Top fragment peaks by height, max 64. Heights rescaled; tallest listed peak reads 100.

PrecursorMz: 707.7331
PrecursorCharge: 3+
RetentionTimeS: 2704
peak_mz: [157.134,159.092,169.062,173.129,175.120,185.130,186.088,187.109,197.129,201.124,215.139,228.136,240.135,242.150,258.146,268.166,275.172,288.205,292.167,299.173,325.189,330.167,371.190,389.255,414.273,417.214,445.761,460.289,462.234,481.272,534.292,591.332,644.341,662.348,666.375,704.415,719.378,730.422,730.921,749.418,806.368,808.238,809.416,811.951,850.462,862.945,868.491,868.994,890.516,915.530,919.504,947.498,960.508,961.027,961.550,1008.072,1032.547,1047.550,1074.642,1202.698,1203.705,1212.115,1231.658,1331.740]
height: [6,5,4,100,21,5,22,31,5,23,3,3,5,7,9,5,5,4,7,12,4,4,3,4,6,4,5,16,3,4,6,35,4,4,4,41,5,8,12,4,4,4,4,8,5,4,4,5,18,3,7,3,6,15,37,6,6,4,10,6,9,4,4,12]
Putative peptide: TVGQLYKEQLAK(+58.01)LMATLR 75% / other 25%
Labelled peaks: 175.12 is y1 | 288.21 is y2 | 389.26 is y3 | 460.29 is y4 | 591.33 is y5 | 704.42 is y6 | 890.52 is y7 | 445.76 is y7(2+) | 961.55 is y8 | 1074.64 is y9 | 1202.70 is y10 | 1331.74 is y11 | 666.38 is y11(2+) | 730.42 is y12(2+) | 811.95 is y13(2+) | 868.49 is y14(2+) | 961.03 is y16(2+) | 201.12 is b2 | 258.15 is b3 | 662.35 is b6 | 919.50 is b8 | 1047.55 is b9 | 1231.66 is b11 | 240.14 is b3-18 | 644.34 is b6-18 | 173.13 is a2 | 157.13 is internal LA-28 | 185.13 is internal LA | 186.09 is internal GQ | 197.13 is internal TL-18 | 215.14 is internal TL | 242.15 is internal QL | 292.17 is internal YK | 299.17 is internal GQL | 462.23 is internal GQLY | 534.29 is internal LYKE | 730.92 is y12(2+) isotope | 868.99 is y14(2+) isotope | 1203.71 is y10 isotope

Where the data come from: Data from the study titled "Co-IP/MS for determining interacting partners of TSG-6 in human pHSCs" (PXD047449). Organism(s): Homo sapiens. Conditions of this sample: material: primary hepatic stellate cells; treatment: vehicle (PBS); time: 2 h; extract: anti-His tag co-immunoprecipitation. The peptides come from proteins digested with trypsin. Instrument used: Orbitrap Fusion. Fragmentation used: HCD.